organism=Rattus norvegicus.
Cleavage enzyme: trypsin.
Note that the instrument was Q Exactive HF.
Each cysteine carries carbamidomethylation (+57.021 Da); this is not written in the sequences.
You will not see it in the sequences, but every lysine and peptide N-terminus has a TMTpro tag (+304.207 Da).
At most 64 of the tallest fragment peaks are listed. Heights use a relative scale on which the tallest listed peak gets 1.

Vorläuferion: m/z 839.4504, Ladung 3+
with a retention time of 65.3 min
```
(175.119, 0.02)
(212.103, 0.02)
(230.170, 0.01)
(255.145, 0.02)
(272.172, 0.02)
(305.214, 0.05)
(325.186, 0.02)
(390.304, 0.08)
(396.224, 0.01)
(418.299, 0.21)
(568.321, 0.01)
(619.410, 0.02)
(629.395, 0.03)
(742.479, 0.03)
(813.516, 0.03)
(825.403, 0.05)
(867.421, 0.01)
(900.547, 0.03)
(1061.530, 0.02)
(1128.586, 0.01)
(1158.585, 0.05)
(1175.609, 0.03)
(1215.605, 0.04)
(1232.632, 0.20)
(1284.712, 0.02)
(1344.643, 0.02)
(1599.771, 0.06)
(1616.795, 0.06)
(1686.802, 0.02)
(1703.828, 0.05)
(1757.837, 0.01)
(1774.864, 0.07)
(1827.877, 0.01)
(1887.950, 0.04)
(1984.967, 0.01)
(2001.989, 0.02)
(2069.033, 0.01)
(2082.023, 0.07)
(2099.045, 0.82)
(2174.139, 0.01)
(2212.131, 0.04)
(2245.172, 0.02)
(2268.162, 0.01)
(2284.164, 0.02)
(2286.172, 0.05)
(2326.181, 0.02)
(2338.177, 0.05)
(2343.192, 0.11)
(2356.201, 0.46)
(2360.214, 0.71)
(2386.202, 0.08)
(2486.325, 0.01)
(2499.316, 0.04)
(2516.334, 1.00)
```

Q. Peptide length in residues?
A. Residue count: 22.

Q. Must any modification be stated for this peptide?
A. No, nothing to report.

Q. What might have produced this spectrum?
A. LPNLASPSAEGPPRPCPGAAPR
Match probability: 0.99
Could also be: none

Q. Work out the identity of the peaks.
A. 2516.334 prec, 2099.045 y21, 418.299 b1, 1232.632 y12, 390.304 a1, 2082.023 y21-NH3, 1774.864 y18, 1616.795 y16, 1599.771 y16-NH3, 1703.828 y17, 1158.585 y11-NH3, 825.403 y8, 305.214 tag ion, 1215.605 y12-NH3, 1887.950 y19, 813.516 b5, 900.547 b6, 629.395 b3, 742.479 b4, 1175.609 y11, 255.145 y2-NH3, 212.103 internal PN, 2001.989 y20, 1344.643 y13-NH3, 2245.172 b20, 1686.802 y17-NH3, 325.186 internal PNL, 272.172 y2, 1061.530 y10-NH3, 1284.712 b10, 175.119 y1, 1757.837 y18-NH3, 1984.967 y20-NH3, 568.321 y6, 2174.139 b19, 396.224 internal PNLA